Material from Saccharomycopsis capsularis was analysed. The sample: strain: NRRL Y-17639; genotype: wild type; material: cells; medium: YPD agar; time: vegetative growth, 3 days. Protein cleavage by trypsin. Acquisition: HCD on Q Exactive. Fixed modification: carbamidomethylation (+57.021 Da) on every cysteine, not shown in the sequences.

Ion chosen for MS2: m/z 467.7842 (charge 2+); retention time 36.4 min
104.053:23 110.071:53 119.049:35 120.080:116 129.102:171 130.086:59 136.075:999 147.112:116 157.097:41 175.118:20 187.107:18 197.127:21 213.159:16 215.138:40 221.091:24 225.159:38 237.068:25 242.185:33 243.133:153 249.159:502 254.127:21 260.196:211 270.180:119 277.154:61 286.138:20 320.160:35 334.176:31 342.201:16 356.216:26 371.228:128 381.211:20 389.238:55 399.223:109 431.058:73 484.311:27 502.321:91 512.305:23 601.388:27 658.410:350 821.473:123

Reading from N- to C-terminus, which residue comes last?
K = lysine.

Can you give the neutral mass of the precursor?
First m/z − 1.00728, then × 2: 933.554 Da.

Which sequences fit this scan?
LYGVLELK (confidence 0.99)

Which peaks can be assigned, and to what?
147.112 y1; 260.196 y2; 389.238 y3; 502.321 y4; 601.388 y5; 658.410 y6; 821.473 y7; 277.154 b2; 334.176 b3; 129.102 y1-H2O; 130.086 y1-NH3; 242.185 y2-H2O; 371.228 y3-H2O; 484.311 y4-H2O; 249.159 a2; 157.097 int GV; 213.159 int VL; 215.138 int LE-CO; 221.091 int YG; 243.133 int LE; 270.180 int GVL; 320.160 int YGV; 342.201 int VLE; 356.216 int LEL; 399.223 int GVLE; 136.075 Imm-Y

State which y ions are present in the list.
y1, y2, y3, y4, y5, y6 and y7.